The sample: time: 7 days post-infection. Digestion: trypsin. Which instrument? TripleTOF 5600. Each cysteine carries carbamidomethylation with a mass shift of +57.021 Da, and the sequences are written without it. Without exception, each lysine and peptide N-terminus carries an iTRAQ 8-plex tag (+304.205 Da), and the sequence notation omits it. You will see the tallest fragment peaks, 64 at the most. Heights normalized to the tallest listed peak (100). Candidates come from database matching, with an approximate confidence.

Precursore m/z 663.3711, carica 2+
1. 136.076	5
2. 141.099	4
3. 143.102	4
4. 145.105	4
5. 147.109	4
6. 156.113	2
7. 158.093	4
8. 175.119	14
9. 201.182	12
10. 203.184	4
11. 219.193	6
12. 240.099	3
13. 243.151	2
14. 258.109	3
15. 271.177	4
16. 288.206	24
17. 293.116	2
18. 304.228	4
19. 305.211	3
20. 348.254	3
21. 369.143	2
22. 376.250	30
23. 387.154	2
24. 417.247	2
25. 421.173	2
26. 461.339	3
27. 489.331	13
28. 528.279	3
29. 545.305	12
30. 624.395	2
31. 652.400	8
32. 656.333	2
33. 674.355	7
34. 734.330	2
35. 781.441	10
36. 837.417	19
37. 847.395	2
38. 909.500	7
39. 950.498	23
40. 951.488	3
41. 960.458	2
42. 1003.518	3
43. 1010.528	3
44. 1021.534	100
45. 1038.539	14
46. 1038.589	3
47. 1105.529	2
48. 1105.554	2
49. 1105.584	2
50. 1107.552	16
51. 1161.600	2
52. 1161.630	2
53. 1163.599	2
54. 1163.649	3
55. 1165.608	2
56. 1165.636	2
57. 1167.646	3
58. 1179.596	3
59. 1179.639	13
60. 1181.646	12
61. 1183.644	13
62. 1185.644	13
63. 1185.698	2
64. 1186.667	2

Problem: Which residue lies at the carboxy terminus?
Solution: Residue: arginine (R).

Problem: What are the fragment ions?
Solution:
ion	m/z
y1+ +R	175.119
y2+ +I	288.206
y3+ +E	417.247
y4+ +Q	545.305
y5+ +E	674.355
y6+ +Y	837.417
y7+ +L	950.498
b1+ +A	376.250
b2+ +L	489.331
b3+ +Y	652.400
b4+ +E	781.441
b5+ +Q	909.500
b6+ +E	1038.539
y1-NH3+	158.093
y2-NH3+	271.177
y4-NH3+	528.279
y5-H2O+	656.333
a1+	348.254
a2+	461.339
a3+	624.395
int. EQ-H2O	240.099
int. EQ	258.109
int. YE	293.116
int. EQE-H2O	369.143
int. EQE	387.154
int. YEQ	421.173
imm Y	136.076
whole tag	305.211

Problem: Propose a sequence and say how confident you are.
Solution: ALYEQEIR
Estimated probability: 99%

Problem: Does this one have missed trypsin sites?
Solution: Missed cleavages: none.

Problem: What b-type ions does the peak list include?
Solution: b1, b2, b3, b4, b5 and b6.

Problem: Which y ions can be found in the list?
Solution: y1, y2, y3, y4, y5, y6 and y7.

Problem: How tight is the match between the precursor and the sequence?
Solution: The calculated m/z is 663.3720, so the error is -1.3 ppm.